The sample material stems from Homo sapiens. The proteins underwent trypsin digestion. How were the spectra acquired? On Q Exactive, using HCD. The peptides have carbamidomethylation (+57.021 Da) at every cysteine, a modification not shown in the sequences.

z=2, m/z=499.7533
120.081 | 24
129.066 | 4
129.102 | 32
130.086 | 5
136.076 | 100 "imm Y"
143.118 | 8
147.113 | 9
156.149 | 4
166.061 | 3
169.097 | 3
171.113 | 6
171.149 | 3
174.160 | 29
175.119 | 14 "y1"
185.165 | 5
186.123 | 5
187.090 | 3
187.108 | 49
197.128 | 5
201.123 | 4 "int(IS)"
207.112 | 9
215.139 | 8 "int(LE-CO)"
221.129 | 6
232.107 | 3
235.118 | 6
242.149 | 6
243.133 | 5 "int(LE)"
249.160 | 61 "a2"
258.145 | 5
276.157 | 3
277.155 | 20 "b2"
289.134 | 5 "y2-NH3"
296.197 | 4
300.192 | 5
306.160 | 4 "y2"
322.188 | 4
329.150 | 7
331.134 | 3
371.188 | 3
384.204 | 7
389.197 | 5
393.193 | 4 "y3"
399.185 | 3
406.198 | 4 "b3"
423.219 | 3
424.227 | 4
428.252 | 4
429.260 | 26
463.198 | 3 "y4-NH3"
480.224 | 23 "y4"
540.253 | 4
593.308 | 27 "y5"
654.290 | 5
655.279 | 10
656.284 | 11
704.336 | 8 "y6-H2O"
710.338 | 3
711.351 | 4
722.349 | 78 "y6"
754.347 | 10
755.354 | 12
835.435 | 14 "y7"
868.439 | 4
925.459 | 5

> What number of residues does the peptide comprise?
It has 8 residues.

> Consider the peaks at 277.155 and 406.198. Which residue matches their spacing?
A gap of 129.043 fits glutamate (E), residue mass 129.043.

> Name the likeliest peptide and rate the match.
YLEISSMR (prob. 99%)